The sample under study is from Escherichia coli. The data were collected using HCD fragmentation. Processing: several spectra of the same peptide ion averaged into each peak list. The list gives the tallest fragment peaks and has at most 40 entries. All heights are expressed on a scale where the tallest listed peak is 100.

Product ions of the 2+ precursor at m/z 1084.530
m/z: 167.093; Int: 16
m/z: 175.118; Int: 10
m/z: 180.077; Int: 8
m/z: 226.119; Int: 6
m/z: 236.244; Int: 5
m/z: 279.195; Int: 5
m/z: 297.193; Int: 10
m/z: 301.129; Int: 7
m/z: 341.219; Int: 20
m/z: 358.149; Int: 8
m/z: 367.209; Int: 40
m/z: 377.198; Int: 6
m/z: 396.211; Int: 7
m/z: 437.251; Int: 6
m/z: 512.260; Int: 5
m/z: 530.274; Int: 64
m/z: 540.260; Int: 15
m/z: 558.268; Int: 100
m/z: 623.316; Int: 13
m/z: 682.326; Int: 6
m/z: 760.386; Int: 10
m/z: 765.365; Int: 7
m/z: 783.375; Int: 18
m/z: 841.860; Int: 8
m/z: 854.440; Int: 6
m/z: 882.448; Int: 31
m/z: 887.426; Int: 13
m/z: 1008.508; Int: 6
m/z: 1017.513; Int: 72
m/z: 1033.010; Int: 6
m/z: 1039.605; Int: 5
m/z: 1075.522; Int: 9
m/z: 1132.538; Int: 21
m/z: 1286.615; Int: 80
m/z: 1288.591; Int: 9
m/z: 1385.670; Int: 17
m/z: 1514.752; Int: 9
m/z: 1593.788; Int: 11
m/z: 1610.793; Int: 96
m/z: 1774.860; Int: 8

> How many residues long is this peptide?
21 residues.

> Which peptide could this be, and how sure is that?
SLGHYPGAVPGN[Deamidated]GTVHGEVYR (prob. 99%)

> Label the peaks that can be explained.
y_1 +R 175.12, y_3 +VY 437.25, y_5 +GE 623.32, y_9 1017.51, y_10 +N[Deamidated] 1132.54, y_12 +PG 1286.62, y_13 +V 1385.67, y_16 +PGA 1610.79, y_17++ +Y 887.43, b_5 558.27, b_8 +PGA 783.38, b_9 +V 882.45, b_4-H2O 377.20, b_5-H2O 540.26, b_8-H2O 765.37, a_5 530.27, precursor-H2O++ 1075.52, internal-PGA 226.12, internal-HY 301.13, internal-GHY 358.15

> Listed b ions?
b5, b8 and b9.

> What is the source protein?
Gamma-glutamylcyclotransferase family protein YtfP (ytfP, P0AE48), residues 37 to 57.

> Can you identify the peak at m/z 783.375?
m/z 783.375: b_8, the first 8 residues (SLGHYPGA), charge 1+.

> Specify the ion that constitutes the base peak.
The peak at m/z 558.268 is the ion b_5, which here means the first 5 residues (SLGHY), charge 1+.